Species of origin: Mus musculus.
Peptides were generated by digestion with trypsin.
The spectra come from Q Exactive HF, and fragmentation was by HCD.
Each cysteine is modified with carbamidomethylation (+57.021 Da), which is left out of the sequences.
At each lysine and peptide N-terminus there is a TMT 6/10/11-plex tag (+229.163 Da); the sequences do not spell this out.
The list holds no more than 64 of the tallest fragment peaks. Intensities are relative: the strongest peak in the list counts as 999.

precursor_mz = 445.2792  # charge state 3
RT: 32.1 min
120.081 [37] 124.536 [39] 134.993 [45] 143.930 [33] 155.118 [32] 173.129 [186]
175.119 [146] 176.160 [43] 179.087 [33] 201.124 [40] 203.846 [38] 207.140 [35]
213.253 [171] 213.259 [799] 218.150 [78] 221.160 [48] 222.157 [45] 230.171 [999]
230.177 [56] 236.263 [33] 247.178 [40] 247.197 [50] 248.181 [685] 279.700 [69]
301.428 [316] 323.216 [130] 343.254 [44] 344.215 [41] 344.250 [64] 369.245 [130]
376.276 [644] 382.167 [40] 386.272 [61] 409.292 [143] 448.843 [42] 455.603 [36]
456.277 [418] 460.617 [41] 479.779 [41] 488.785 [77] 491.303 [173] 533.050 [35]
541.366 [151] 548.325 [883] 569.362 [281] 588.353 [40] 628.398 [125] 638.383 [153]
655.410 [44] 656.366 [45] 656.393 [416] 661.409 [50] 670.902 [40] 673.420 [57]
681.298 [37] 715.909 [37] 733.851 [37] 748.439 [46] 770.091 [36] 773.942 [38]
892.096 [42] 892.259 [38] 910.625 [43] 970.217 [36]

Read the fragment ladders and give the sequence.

Neutral precursor mass: 1332.816 Da, from m/z 445.2792 at charge 3+.

From a start of water plus a proton (19.018), the y ions read from the C-terminal end:
y1 376.276: +357.258 = K(+229.16)
y2 491.303: +115.027 = D
y3 548.325: +57.022 = G
y4 661.409: +113.084 = L/I
y5 748.439: +87.030 = S
What remains between the final y ion and the whole peptide (MH+)? 585.38 = an unresolved gap

b series | from N-terminus | start H+ (1.007):
b1 386.272: +385.265 = R with the terminal +229.16
b 673.420: +287.148 = a gap (could be M + R, in either order)

b 386.272 plus y 748.439 differs from the neutral mass plus two protons by 200.12 = a gap (could be L/I + S, or T + V, in either order)

So far the sequence reads R{200.12}SLGDK, with masses in place of the unread parts. L stands for leucine or isoleucine, which have the same mass.

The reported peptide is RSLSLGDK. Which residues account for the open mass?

200.12 = SL (calculated 200.116)
Whole peptide: calculated 1332.813 Da, measured 1332.816.

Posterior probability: 0.99
Peak annotations: 230.171 = intact tag; 548.325 = y3; 376.276 = y1; 456.277 = b2-NH3; 656.393 = b4-NH3; 569.362 = b3-NH3; 491.303 = y2; 386.272 = b1; 673.420 = b4; 661.409 = y4; 748.439 = y5; 655.410 = b4-H2O; 479.779 = b7++